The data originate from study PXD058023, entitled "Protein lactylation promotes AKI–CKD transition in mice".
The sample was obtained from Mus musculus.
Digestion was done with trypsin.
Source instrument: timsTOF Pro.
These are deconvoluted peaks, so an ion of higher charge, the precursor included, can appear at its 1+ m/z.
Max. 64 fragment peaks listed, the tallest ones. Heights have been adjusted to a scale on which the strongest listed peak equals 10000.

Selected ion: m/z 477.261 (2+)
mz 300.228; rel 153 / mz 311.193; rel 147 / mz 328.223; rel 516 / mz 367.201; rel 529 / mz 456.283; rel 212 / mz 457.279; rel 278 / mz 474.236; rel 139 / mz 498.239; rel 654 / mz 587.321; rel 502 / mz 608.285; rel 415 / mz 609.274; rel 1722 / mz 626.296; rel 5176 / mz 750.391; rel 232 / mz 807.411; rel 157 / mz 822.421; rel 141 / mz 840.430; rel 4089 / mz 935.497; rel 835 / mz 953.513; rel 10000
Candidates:
#1 LK(+86.04)QMYGK - 90%
Monoisotopic mass: 952.5052 Da
Measured neutral mass: 952.507 Da
Residues the ladder does not order: none
Explained peaks: y3 at 367.201, y4 at 498.239, y5 at 626.296, y6 at 840.430, b2 at 328.223, b3 at 456.283, b4 at 587.321, b5 at 750.391, b6 at 807.411, y5-NH3 at 609.274, b2-NH3 at 311.193, a2 at 300.228, p at 953.513, internal-K(+86.04)QM at 474.236